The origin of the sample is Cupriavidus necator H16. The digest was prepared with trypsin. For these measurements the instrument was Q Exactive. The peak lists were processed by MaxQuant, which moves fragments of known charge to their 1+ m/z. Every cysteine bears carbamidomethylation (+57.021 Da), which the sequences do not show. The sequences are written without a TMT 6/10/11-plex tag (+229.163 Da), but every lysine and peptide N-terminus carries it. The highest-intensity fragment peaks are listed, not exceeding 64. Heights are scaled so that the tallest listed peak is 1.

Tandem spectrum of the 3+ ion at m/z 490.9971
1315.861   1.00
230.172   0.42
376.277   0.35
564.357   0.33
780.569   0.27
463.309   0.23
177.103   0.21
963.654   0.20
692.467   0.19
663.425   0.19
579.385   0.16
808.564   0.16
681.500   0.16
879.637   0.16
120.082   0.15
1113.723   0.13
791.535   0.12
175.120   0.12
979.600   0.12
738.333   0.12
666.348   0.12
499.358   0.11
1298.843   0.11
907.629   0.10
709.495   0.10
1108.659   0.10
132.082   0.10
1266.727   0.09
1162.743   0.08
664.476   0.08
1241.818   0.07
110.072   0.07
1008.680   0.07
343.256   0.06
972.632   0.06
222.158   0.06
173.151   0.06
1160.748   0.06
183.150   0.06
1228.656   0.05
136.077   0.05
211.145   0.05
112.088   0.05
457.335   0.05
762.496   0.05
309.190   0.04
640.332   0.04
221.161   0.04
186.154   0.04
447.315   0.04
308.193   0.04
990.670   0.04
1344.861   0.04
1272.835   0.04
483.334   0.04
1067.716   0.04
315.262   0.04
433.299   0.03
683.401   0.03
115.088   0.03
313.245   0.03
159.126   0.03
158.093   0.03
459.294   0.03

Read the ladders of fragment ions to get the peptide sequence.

Since the precursor at m/z 490.9971 has charge 3+, its neutral mass is 1469.969 Da.

Series: y; read from: C-terminus; start: water plus a proton (19.018):
y1 376.277: +357.259 = K(+229.16)
y2 463.309: +87.032 = S
y3 564.357: +101.048 = T
y4 663.425: +99.068 = V
y5 762.496: +99.071 = V
y7 972.632: +210.136 = possibly L/I + P (order not shown)
Between the last y ion and the whole peptide (MH+): 498.34 = possibly L/I + R, after taking off the terminal +229.16 (order not shown)

With a proton (1.007) as the starting point, the b ladder from the N-terminus reads:
b1 343.256: +342.249 = L/I with the terminal +229.16
b2 499.358: +156.102 = R
b4 709.495: +210.137 = possibly L/I + P (order not shown)
b5 808.564: +99.069 = V
b6 907.629: +99.065 = V
b7 1008.680: +101.051 = T
Subtract the last b ion from the whole peptide (MH+, less water): 444.29 = possibly K(+229.16) + S (order not shown)

What the steps support is LR(210.137 Da)VVTSK; they leave the rest open. L stands for leucine or isoleucine, which have the same mass.

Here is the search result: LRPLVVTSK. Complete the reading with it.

210.137 Da is PL, whose residues add up to 210.137.
Its calculated mass is 1469.970 Da, and the precursor gives 1469.969.

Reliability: confident, 99%
Ion assignments:
230.172	intact tag
376.277	y1
564.357	y3
780.569	a5
463.309	y2
692.467	b4-NH3
663.425	y4
579.385	b3-NH3
808.564	b5
681.500	a4
879.637	a6
791.535	b5-NH3
499.358	b2
907.629	b6
709.495	b4
1008.680	b7
343.256	b1
972.632	y7
112.088	immonium R-NH3
762.496	y5
990.670	b7-H2O
315.262	a1